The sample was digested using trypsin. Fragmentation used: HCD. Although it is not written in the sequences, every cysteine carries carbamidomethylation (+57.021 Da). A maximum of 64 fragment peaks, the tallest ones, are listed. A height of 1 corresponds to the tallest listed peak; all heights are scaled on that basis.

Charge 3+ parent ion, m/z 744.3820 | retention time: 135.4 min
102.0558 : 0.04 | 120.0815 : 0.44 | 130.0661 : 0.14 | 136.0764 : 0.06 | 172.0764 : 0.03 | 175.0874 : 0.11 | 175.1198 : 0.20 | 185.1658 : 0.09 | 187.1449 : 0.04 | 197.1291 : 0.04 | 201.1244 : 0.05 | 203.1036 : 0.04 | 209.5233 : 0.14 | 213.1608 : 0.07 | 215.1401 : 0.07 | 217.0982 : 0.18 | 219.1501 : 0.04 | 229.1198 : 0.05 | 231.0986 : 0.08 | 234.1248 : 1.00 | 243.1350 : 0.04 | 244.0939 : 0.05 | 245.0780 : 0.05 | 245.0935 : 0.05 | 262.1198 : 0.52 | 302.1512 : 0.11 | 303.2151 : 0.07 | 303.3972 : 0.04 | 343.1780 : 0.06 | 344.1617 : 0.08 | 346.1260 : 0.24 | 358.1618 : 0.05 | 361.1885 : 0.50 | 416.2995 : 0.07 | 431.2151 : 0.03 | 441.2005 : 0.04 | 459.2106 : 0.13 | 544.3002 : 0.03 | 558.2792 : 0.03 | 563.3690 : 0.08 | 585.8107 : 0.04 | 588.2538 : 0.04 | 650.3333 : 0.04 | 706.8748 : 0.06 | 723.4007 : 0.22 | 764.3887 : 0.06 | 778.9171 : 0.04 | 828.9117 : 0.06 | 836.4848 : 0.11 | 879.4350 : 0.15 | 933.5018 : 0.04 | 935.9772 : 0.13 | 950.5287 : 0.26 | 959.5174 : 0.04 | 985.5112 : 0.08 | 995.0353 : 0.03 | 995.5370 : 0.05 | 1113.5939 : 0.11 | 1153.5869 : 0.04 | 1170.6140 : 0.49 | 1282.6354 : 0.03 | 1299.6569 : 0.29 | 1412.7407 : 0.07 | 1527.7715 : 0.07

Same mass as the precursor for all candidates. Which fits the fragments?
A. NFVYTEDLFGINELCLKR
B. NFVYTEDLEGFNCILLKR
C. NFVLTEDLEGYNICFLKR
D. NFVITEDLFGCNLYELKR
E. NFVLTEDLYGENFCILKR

Result: C, NFVLTEDLEGYNICFLKR. The b and y ions that match come to 7 for A, 7 for B, 22 for C, 15 for D and 17 for E.

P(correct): 99%
Assigned peaks:
- y1, 175.1198
- y2, 303.2151
- y3, 416.2995
- y4, 563.3690
- y5, 723.4007
- y6, 836.4848
- y7, 950.5287
- y8, 1113.5939
- y9, 1170.6140
- y9++, 585.8107
- y10, 1299.6569
- y10++, 650.3333
- y11, 1412.7407
- y11++, 706.8748
- y12, 1527.7715
- y12++, 764.3887
- y13++, 828.9117
- y14++, 879.4350
- y15++, 935.9772
- y16++, 985.5112
- b2, 262.1198
- b3, 361.1885
- y7-NH3, 933.5018
- y9-NH3, 1153.5869
- y10-NH3, 1282.6354
- b2-NH3, 245.0935
- b3-H2O, 343.1780
- b3-NH3, 344.1617
- a2, 234.1248
- internal VL-CO, 185.1658
- internal LT-CO, 187.1449
- internal LT-H2O, 197.1291
- internal DL-CO, 201.1244
- internal TE-CO, 203.1036
- internal VL, 213.1608
- internal LT, 215.1401
- internal DL, 229.1198
- internal TE, 231.0986
- internal LE, 243.1350
- internal ED, 245.0780
- internal TED, 346.1260
- internal EDL, 358.1618
- internal LTED, 459.2106
- E immonium, 102.0558
- F immonium, 120.0815
- Y immonium, 136.0764